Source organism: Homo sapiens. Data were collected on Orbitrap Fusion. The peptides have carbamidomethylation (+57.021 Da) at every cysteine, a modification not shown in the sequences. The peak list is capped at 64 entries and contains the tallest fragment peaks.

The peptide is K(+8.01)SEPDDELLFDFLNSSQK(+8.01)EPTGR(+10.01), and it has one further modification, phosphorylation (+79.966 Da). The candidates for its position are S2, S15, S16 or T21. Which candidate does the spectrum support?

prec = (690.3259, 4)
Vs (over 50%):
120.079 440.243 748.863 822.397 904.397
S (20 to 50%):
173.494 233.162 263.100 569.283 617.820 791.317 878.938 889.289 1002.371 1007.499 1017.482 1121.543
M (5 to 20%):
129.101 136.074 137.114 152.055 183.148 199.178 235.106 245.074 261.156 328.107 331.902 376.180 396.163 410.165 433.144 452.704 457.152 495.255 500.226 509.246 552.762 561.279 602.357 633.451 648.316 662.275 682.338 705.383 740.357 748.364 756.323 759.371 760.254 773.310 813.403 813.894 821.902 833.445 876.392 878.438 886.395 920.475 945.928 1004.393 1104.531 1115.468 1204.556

Assigned site S2: K(+8.01)S(+79.97)EPDDELLFDFLNSSQK(+8.01)EPTGR(+10.01). Judged by y13 2+ at 748.863, y14 2+ at 822.397 and y10 at 1121.543, the fit is to S2 and not to S15. The ion evidence from y13 2+ at 748.863, y14 2+ at 822.397 and y10 at 1121.543 matches a modified S2 and not a modification on S16. Ion evidence (y4 at 440.243, y13 2+ at 748.863 and y14 2+ at 822.397) fits S2, not T21.

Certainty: 0.99
Peak annotations: 120.079 -> F immonium, 233.162 -> LF-CO internal, 235.106 -> FD-CO internal, 245.074 -> DE internal, 261.156 -> LF internal, 263.100 -> FD internal, 328.107 -> PDD internal, 376.180 -> LFD internal, 396.163 -> b7-H3PO4 2+, 410.165 -> FDF internal, 433.144 -> b3, 440.243 -> y4, 452.704 -> b8-H3PO4 2+, 457.152 -> EPDD internal, 495.255 -> y9-H2O 2+, 509.246 -> b9-H3PO4 2+, 552.762 -> y10-NH3 2+, 561.279 -> y10 2+, 569.283 -> y5, 617.820 -> y11 2+, 662.275 -> b6-H3PO4, 682.338 -> y12-H2O 2+, 705.383 -> y6, 740.357 -> y13-NH3 2+, 748.863 -> y13 2+, 760.254 -> b6, 791.317 -> b7-H3PO4, 813.403 -> y14-H2O 2+, 813.894 -> y14-NH3 2+, 822.397 -> y14 2+, 833.445 -> y7, 878.938 -> y15 2+, 889.289 -> b7, 904.397 -> b8-H3PO4, 920.475 -> y8, 1002.371 -> b8, 1007.499 -> y9, 1017.482 -> b9-H3PO4, 1104.531 -> y10-NH3, 1115.468 -> b9, 1121.543 -> y10